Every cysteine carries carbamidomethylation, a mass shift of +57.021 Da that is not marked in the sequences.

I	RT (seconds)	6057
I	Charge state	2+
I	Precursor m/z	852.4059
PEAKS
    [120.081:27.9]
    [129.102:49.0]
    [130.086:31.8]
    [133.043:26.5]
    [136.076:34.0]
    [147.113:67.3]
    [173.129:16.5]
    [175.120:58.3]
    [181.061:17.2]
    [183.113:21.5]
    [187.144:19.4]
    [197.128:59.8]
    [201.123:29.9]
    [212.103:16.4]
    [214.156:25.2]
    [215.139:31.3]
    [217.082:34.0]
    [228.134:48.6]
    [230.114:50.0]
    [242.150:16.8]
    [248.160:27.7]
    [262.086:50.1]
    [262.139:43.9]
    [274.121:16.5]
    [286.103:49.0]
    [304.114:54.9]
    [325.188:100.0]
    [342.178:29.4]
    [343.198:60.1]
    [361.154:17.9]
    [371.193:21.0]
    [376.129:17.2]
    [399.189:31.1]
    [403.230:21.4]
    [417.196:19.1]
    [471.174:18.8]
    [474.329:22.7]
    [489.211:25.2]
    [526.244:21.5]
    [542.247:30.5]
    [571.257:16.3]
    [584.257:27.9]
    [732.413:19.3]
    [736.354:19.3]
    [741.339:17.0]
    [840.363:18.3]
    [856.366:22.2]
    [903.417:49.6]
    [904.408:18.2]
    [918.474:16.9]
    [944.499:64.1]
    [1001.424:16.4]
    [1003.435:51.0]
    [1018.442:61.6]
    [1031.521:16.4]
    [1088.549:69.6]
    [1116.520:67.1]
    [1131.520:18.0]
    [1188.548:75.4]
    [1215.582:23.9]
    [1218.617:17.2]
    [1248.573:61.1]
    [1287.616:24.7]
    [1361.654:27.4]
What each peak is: 175.120 y1, 217.082 b2, 286.103 b3-H2O, 304.114 b3, 399.189 b4-H2O, 403.230 y3, 417.196 b4, 903.417 y8, 1001.424 y9-NH3, 1018.442 y9, 1131.520 y10, 1188.548 y11, 1287.616 y12
Possible identities:
#1 TDSLVGLN(deam)GEQADLDR [95%]
Modifications: deamidation on N8; Explained intensity: 24%; Bond coverage: 9 of 15; Protein's organism: Caenorhabditis elegans; Measured neutral mass: 1702.797 Da; Residues whose order the peaks leave open: T1-D2, G9-D13, L14-D15

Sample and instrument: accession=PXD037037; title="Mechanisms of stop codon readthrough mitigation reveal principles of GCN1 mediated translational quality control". The study covers Caenorhabditis elegans and Homo sapiens. For digestion, trypsin was used. Note that the data were acquired on Q Exactive HF with HCD fragmentation.